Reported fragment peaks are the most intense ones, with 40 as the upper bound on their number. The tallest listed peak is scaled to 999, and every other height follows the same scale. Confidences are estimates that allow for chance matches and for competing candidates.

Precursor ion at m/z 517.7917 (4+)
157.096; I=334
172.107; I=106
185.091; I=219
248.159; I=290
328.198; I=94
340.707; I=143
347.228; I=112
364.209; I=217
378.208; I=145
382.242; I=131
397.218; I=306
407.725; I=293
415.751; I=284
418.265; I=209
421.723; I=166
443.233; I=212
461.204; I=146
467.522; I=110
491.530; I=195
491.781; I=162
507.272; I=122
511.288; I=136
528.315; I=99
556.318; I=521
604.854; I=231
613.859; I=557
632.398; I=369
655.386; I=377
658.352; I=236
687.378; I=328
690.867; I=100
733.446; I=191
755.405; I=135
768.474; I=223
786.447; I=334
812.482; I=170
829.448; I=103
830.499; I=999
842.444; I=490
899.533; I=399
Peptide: SPFEKPGVPGK[+114.0429]PTITAVTK (99%)
Modified residues: a diglycine remnant of ubiquitin on K11
Calculated mass: 2067.1364 Da
Backbone bonds with an ion: 9 of 18
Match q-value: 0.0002
Species: Mus musculus
Residues whose order the peaks leave open: S1-P2, F3-E4, K5-V8, P9-K11, I14-T15, T18-K19
Annotated peaks: a2+ 157.096 | b2+ 185.091 | y2+ 248.159 | y3+ 347.228 | int. KPGV 382.242 | int. PGK[+114.0429] 397.218 | y8++ 415.751 | y4+ 418.265 | b8++ 421.723 | b4+ 461.204 | y9-NH3++ 528.315 | y11-H2O++ 604.854 | y11++ 613.859 | y6+ 632.398 | y7+ 733.446 | y8-H2O+ 812.482 | y8+ 830.499 | b8+ 842.444

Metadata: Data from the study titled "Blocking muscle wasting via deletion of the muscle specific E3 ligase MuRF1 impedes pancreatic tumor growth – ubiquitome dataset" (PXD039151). The biological source of the sample is Mus musculus. Conditions of this sample: material: tibialis anterior muscle (pooled); extract: diGly (K-ε-GG) ubiquitin remnant peptide enrichment. Enzyme used for proteolysis: trypsin. MS2 spectra: HCD, acquired on Orbitrap Fusion Lumos.